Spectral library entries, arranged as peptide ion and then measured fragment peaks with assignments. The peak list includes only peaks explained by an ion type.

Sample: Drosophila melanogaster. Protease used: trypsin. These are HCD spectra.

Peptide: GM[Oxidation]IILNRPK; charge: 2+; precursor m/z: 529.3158
129.103 | 503 "y(1)-H2O+"; 130.087 | 189 "y(1)-NH3+"; 141.066 | 126 "b(2)-CH4SO+"; 147.113 | 295 "y(1)+"; 205.065 | 999 "b(2)+"; 226.156 | 86 "y(2)-H2O+"
244.166 | 123 "y(2)+"; 254.151 | 123 "b(3)-CH4SO+"; 290.154 | 68 "a(3)+"; 318.150 | 368 "b(3)+"; 367.234 | 49 "b(4)-CH4SO+"; 403.239 | 73 "a(4)+"
427.286 | 80 "y(7)++"; 431.234 | 70 "b(4)+"; 497.283 | 52 "y(4)-NH3+"; 497.319 | 165 "parent-CH4SO++"; 514.311 | 287 "y(4)+"; 610.366 | 55 "y(5)-NH3+"
627.396 | 845 "y(5)+"; 723.456 | 81 "y(6)-NH3+"; 740.481 | 797 "y(6)+"; 750.465 | 69 "b(7)-CH4SO+"; 853.565 | 650 "y(7)+"
Confidence: 0.99

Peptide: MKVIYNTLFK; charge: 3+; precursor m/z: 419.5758
101.108 | 45 "immonium K"; 104.054 | 370 "immonium M"; 120.081 | 619 "immonium F"; 129.103 | 953 "y(1)-H2O+"; 130.087 | 230 "y(1)-NH3+"; 136.076 | 999 "immonium Y"
147.113 | 456 "y(1)+"; 185.166 | 302 "internal-VI-CO"; 187.145 | 99 "internal-TL-CO"; 198.088 | 50 "internal-NT-H2O"; 213.161 | 168 "internal-VI"; 215.140 | 107 "internal-TL"
216.099 | 75 "internal-NT"; 260.144 | 123 "b(2)+"; 276.172 | 87 "y(2)-H2O+"; 277.156 | 45 "y(2)-NH3+"; 278.116 | 37 "internal-YN"; 294.182 | 639 "y(2)+"
311.175 | 60 "internal-NTL-H2O"; 329.184 | 42 "internal-NTL"; 341.201 | 63 "b(3)-H2O+"; 341.256 | 99 "internal-KVI"; 359.213 | 177 "b(3)+"; 407.266 | 270 "y(3)+"
444.302 | 55 "a(4)+"; 472.296 | 166 "b(4)+"; 508.316 | 290 "y(4)+"; 604.350 | 110 "y(5)-H2O+"; 605.333 | 168 "y(5)-NH3+"; 622.357 | 212 "y(5)+"
767.410 | 99 "y(6)-H2O+"; 768.399 | 131 "y(6)-NH3+"; 785.425 | 113 "y(6)+"; 880.492 | 55 "y(7)-H2O+"; 898.502 | 63 "y(7)+"; 980.555 | 50 "y(8)-NH3+"
Confidence: 0.99

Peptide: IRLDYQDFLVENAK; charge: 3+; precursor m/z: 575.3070
101.072 | 68 "immonium Q"; 102.056 | 87 "immonium E"; 120.081 | 999 "immonium F"; 129.103 | 299 "y(1)-H2O+"; 130.087 | 73 "y(1)-NH3+"; 136.076 | 286 "immonium Y"
147.113 | 143 "y(1)+"; 201.124 | 79 "y(2)-NH3+"; 218.151 | 50 "y(2)+"; 229.119 | 75 "internal-LD"; 233.166 | 76 "internal-FL-CO"; 244.093 | 102 "internal-QD"
253.167 | 50 "b(2)-NH3+"; 261.160 | 49 "internal-FL"; 332.194 | 169 "y(3)+"; 343.161 | 61 "internal-VEN"; 461.236 | 185 "y(4)+"; 498.306 | 302 "b(4)+"
560.307 | 439 "y(5)+"; 661.369 | 237 "b(5)+"; 673.390 | 296 "y(6)+"; 789.430 | 94 "b(6)+"; 820.459 | 65 "y(7)+"; 887.424 | 54 "b(7)-NH3+"
904.457 | 459 "b(7)+"; 935.487 | 63 "y(8)+"; 1051.522 | 140 "b(8)+"
Confidence: 0.99

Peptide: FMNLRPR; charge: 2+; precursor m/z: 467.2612
104.054 | 414 "immonium M"; 112.088 | 126 "immonium R-NH3"; 120.082 | 999 "immonium F"; 158.093 | 116 "y(1)-NH3+"; 175.120 | 872 "y(1)+"; 251.122 | 594 "a(2)+"
255.145 | 47 "y(2)-NH3+"; 272.173 | 251 "y(2)+"; 279.118 | 160 "b(2)+"; 328.206 | 58 "y(5)++"; 359.178 | 52 "internal-MNL"; 384.237 | 48 "internal-NLR"
393.159 | 69 "b(3)+"; 393.723 | 49 "y(6)++"; 411.247 | 59 "y(3)-NH3+"; 458.747 | 115 "parent-NH3++"; 524.332 | 143 "y(4)-NH3+"; 638.376 | 700 "y(5)-NH3+"
655.404 | 216 "y(5)+"; 662.347 | 67 "b(5)+"; 759.404 | 61 "b(6)+"; 769.418 | 232 "y(6)-NH3+"; 786.444 | 53 "y(6)+"
Confidence: 0.90

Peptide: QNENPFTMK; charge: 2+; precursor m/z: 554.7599
101.072 | 169 "a(1)+"; 102.056 | 160 "immonium E"; 104.054 | 123 "immonium M"; 120.082 | 151 "immonium F"; 129.103 | 393 "y(1)-H2O+"; 130.087 | 280 "y(1)-NH3+"
147.113 | 472 "y(1)+"; 212.104 | 34 "internal-NP"; 216.099 | 34 "internal-NE-CO"; 217.135 | 105 "internal-PF-CO"; 225.099 | 134 "b(2)-H2O+"; 226.083 | 380 "b(2)-NH3+"
243.110 | 44 "b(2)+"; 244.094 | 99 "internal-NE"; 245.130 | 93 "internal-PF"; 260.143 | 55 "y(2)-H2O+"; 278.154 | 229 "y(2)+"; 328.167 | 122 "internal-PFT-H2O"
346.178 | 187 "internal-PFT"; 354.142 | 39 "b(3)-H2O+"; 355.127 | 126 "b(3)-NH3+"; 361.191 | 38 "y(3)-H2O+"; 379.202 | 418 "y(3)+"; 460.220 | 36 "internal-NPFT"
468.185 | 186 "b(4)-H2O+"; 469.170 | 87 "b(4)-NH3+"; 477.219 | 38 "internal-PFTM"; 526.271 | 96 "y(4)+"; 545.754 | 178 "parent-H2O++"; 605.315 | 122 "y(5)-H2O+"
623.325 | 999 "y(5)+"; 712.309 | 102 "b(6)-H2O+"; 720.347 | 35 "y(6)-NH3+"; 737.369 | 283 "y(6)+"; 813.359 | 46 "b(7)-H2O+"; 848.403 | 62 "y(7)-H2O+"
866.418 | 171 "y(7)+"; 980.458 | 77 "y(8)+"
Confidence: 0.99

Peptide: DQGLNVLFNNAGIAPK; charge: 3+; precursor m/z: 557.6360
101.072 | 75 "immonium Q"; 120.081 | 999 "immonium F"; 129.103 | 306 "y(1)-H2O+"; 147.113 | 112 "y(1)+"; 242.152 | 152 "internal-AGI"; 244.093 | 155 "b(2)+"
244.166 | 427 "y(2)+"; 285.156 | 127 "internal-GLN"; 301.116 | 105 "b(3)+"; 315.204 | 249 "y(3)+"; 384.225 | 113 "internal-GLNV"; 485.311 | 256 "y(5)+"
528.244 | 126 "b(5)+"; 610.282 | 118 "b(6)-NH3+"; 627.312 | 272 "b(6)+"; 670.391 | 196 "y(7)+"; 784.434 | 235 "y(8)+"; 914.476 | 132 "y(9)-NH3+"
931.503 | 288 "y(9)+"
Confidence: 0.99